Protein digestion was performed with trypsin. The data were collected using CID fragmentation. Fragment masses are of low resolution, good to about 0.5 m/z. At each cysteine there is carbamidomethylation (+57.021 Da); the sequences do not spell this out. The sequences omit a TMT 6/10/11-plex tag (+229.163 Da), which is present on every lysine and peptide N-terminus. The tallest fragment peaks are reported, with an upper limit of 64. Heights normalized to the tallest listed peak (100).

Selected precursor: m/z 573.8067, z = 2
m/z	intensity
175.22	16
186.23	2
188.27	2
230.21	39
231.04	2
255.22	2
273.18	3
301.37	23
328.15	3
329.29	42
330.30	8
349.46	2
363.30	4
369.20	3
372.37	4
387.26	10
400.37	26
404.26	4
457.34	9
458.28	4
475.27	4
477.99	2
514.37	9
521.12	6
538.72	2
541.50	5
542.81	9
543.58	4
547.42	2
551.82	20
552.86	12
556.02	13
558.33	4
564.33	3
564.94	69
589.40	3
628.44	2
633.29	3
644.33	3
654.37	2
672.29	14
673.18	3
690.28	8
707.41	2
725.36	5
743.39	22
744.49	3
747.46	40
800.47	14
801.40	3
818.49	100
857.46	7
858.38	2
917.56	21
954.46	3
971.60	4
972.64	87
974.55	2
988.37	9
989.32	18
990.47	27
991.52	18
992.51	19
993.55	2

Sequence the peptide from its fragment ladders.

The precursor at m/z 573.8067, charge 2+, has a neutral mass of 1145.599 Da.

Reading from the C-terminal end, the y series starts at water plus a proton (19.018):
y1 175.22: +156.20 = R
y 404.26: +229.04 = a gap that fits D + N, or Q + T (order open)
y 475.27: +71.01 = A
y 633.29: +158.02 = a gap that fits A + S, or G + T (order open)
y 690.28: +56.99 = G
y 747.46: +57.18 = G
y 818.49: +71.03 = A
From the last y ion to the whole peptide (MH+): 328.12 = V with the terminal +229.16

b series, N-terminal end first, starting from the mass of a proton (1.007):
b1 329.29: +328.28 = V with the terminal +229.16
b2 400.37: +71.08 = A
b3 457.34: +56.97 = G
b4 514.37: +57.03 = G
b 743.39: +229.02 = a gap that fits D + N, or Q + T (order open)
b 800.47: +57.08 = G
b 857.46: +56.99 = G
b 972.64: +115.18 = D
Gap from the last b ion to MH+ - H2O: 155.96 = R

Combined: VAGG[158.02]AGGDR. These steps give only the mass of each gap.

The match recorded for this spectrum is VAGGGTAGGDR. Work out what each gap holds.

- GT: calculated 158.069, observed 158.02
Total: 1145.599 Da calculated, 1145.599 Da from the precursor.

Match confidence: 0.99
Marked peaks: 175.22 is y1; 404.26 is y4; 475.27 is y5; 633.29 is y7; 690.28 is y8; 747.46 is y9; 818.49 is y10; 329.29 is b1; 400.37 is b2; 457.34 is b3; 514.37 is b4; 743.39 is b7; 800.47 is b8; 857.46 is b9; 972.64 is b10; 273.18 is y2-NH3; 387.26 is y4-NH3; 558.33 is y6-H2O; 654.37 is b6-H2O; 954.46 is b10-H2O; 301.37 is a1; 372.37 is a2; 672.29 is y8-H2O or b6; 564.94 is precursor-H2O(2+); 744.49 is b7 13C; 858.38 is b9 13C